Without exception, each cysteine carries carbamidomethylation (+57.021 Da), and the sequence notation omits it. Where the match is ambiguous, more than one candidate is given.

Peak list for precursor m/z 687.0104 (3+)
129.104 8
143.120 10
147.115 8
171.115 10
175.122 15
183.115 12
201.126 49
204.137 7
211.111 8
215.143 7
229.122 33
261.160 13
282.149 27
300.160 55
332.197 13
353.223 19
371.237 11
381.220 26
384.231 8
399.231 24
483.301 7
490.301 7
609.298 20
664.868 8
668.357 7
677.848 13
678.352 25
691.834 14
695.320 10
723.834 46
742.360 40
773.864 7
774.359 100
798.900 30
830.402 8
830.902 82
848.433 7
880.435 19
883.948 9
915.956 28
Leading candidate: EVAVITGGN[Deamidated]GGGRPDM[Oxidation]AQAGGK - 95%
Modifications: deamidation on N9 and oxidation on M16
Molecular formula: C83H139N27O32S
Calculated monoisotopic mass: 2057.9800 Da
Precursor error: +14.2 ppm
Bond coverage: 11 of 21
Source protein: Alanine--tRNA ligase (alaS, A0A1D2KAI1)
Protein positions: 842-863
Protein's organism: Brochothrix thermosphacta
Residues whose order the peaks leave open: E1-V2, G8-N9, G10-Q18
Peak identities: 147.115 = y1 | 204.137 = y2 | 261.160 = y3 | 332.197 = y4 | 609.298 = y13^2 | 695.320 = y15^2 | 723.834 = y16^2 | 774.359 = y17^2 | 830.902 = y18^2 | 880.435 = y19^2 | 915.956 = y20^2 | 229.122 = b2 | 300.160 = b3 | 399.231 = b4 | 129.104 = y1-H2O | 691.834 = y16-CH4SO^2 | 742.360 = y17-CH4SO^2 | 798.900 = y18-CH4SO^2 | 848.433 = y19-CH4SO^2 | 211.111 = b2-H2O | 282.149 = b3-H2O | 381.220 = b4-H2O | 201.126 = a2 | 371.237 = a4 | 143.120 = internal-VA-CO | 171.115 = internal-VA | 215.143 = internal-IT

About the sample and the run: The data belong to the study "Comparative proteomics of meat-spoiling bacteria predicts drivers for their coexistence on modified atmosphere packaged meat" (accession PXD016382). Conditions of this sample: material: bacterial cells; medium: meat simulation medium; time: exponential growth phase. Peptides were produced with trypsin as the protease. Instrument: Q Exactive HF-X, HCD.